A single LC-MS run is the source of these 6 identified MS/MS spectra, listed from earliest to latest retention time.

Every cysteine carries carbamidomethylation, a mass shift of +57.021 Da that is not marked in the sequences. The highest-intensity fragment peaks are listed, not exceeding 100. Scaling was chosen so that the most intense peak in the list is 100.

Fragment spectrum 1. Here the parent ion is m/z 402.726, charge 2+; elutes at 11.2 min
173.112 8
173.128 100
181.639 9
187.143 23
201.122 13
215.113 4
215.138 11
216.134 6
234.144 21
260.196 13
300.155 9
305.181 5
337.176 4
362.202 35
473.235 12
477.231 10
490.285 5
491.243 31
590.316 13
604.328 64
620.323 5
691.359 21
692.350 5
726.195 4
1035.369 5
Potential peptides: {"SIIEGASK": 0.95}
Mods: none
Monoisotopic mass: 803.4389 Da
Cleavages seen: 5 of 7
Species: Saccharomyces cerevisiae
Ions assigned: a2 (173.13), y6 (604.33), y4 (362.20), y5 (491.24), y2 (234.14), b2 (201.12), y5-H2O (473.24), internal IEG (300.16), y2-H2O (216.13), y3 (305.18)

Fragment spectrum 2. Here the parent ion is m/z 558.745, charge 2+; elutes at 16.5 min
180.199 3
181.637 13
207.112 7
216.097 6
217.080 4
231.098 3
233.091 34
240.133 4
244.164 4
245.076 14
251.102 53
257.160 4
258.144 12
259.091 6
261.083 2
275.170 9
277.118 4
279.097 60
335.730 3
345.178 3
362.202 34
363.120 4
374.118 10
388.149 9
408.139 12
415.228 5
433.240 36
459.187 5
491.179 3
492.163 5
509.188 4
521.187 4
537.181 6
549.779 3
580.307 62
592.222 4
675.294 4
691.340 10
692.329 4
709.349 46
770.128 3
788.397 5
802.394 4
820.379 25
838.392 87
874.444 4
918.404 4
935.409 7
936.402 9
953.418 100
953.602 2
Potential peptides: {"YDEEFASQK": 0.99}
Mods: none
Monoisotopic mass: 1115.4771 Da
Cleavages seen: 7 of 8
Species: Saccharomyces cerevisiae
Ions assigned: y8 (953.42), y7 (838.39), y5 (580.31), b2 (279.10), a2 (251.10), y6 (709.35), y4 (433.24), y3 (362.20), y7-H2O (820.38), internal DE (245.08), y2-NH3 (258.14), b3 (408.14), internal DEE (374.12), y6-H2O (691.34), y2 (275.17), y8-H2O (935.41), b4 (537.18), internal SQ (216.10), internal EE (259.09), y4-H2O (415.23), y6-NH3 (692.33), internal DEEF (521.19), internal DE-CO (217.08), internal EF (277.12), a4 (509.19), y2-H2O (257.16), y3-NH3 (345.18), internal EE-CO (231.10), b2-H2O (261.08)

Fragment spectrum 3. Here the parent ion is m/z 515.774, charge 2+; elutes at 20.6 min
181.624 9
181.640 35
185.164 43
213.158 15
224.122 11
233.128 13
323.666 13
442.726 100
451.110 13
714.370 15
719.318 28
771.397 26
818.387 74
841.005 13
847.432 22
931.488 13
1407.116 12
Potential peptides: {"VIVNDDLDK": 0.85}
Mods: none
Monoisotopic mass: 1029.5342 Da
Cleavages seen: 3 of 8
Species: Saccharomyces cerevisiae
Ions assigned: y7 (818.39), a2 (185.16), y6 (719.32), b2 (213.16), y8 (931.49)

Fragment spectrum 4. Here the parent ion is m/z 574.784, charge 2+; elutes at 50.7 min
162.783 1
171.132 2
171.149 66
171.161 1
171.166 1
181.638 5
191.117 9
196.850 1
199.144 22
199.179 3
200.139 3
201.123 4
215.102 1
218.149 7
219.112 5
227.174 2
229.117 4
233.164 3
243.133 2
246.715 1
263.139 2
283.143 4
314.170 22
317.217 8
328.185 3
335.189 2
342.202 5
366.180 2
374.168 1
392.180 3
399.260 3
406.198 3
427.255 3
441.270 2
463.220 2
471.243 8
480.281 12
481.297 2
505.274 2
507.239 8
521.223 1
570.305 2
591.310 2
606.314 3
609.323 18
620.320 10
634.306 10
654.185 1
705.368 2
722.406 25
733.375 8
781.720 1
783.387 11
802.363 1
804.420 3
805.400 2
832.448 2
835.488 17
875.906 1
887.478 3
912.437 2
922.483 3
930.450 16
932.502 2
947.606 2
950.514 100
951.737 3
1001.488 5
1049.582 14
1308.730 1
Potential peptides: {"FAFYLGDTSK": 0.90}
Mods: none
Monoisotopic mass: 1147.5550 Da
Cleavages seen: 6 of 9
Species: Saccharomyces cerevisiae
Ions assigned: y8 (930.45), y7 (783.39), y6 (620.32), a2 (191.12), y5 (507.24), y9 (1001.49), b2 (219.11), y3 (335.19), b3 (366.18), y8-H2O (912.44)

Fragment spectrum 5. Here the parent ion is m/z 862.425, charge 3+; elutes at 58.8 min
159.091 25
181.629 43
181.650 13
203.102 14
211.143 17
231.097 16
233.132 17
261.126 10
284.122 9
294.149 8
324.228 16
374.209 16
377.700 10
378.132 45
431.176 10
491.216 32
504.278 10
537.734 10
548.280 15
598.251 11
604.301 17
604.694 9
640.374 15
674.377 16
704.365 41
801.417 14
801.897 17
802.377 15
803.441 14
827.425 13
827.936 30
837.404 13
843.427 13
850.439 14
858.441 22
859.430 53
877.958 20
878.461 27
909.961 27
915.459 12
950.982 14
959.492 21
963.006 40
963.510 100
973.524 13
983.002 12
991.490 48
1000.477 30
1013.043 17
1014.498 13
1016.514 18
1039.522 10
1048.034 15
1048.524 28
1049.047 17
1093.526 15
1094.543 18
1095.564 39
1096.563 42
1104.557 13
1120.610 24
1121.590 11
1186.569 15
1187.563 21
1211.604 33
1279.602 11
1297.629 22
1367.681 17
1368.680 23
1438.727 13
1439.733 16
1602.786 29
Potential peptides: {"TEM[+15.9949]LLYTPAYEHFGIVPLEAM[+15.9949]K": 0.99}
Mods: oxidation on M3 and oxidation on M21
Monoisotopic mass: 2584.2593 Da
Cleavages seen: 10 of 21
Species: Saccharomyces cerevisiae
Ions assigned: y15²⁺ (859.43), y17²⁺ (991.49), b3 (378.13), y6 (704.37), y19-H2O²⁺ (1095.56), b4 (491.22), y14-H2O (1602.79), y16²⁺ (909.96), y16-CH4SO²⁺ M+1 (878.46), y10 (1120.61), y12-H2O (1368.68), y17-CH4SO²⁺ (959.49), y16-CH4SO²⁺ (877.96), b5 (604.30), y14-H2O²⁺ (801.90), b2 (231.10), internal M[+15.9949]LL (374.21), y18²⁺ (1048.03), y15-H2O²⁺ (850.44), y7 (803.44), a2 (203.10), y18-NH3²⁺ (1039.52), y2 (294.15)

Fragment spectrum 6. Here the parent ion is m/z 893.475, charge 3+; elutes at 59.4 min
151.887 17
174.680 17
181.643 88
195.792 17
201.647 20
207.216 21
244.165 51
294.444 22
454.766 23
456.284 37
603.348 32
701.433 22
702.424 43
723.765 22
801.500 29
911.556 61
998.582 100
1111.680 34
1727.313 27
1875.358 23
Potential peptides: {"M[+15.9949]KTLIVVDM[+15.9949]QNDFISPLGSLTVPK": 0.90}
Mods: oxidation on M1 and oxidation on M9
Monoisotopic mass: 2677.4071 Da
Cleavages seen: 8 of 23
Species: Saccharomyces cerevisiae
Ions assigned: y10 (998.58), y9 (911.56), y2 (244.17), b6 (702.42), y9²⁺ (456.28), y11 (1111.68), b5 (603.35), b7 (801.50), y7 (701.43)

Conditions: Taxonomy: Saccharomyces cerevisiae. Vacuole isolation from stationary-phase cells; digestion with the Preomics iST kit; label-free DDA on an Orbitrap Eclipse with FAIMS (-45/-65 V); Proteome Discoverer search against UniProt yeast, 1% FDR. Sample details: strain: BY4741; material: isolated vacuoles; genotype: wild type; time: stationary phase. Digested with trypsin. Tandem mass spectra were obtained on Orbitrap Eclipse by means of HCD fragmentation.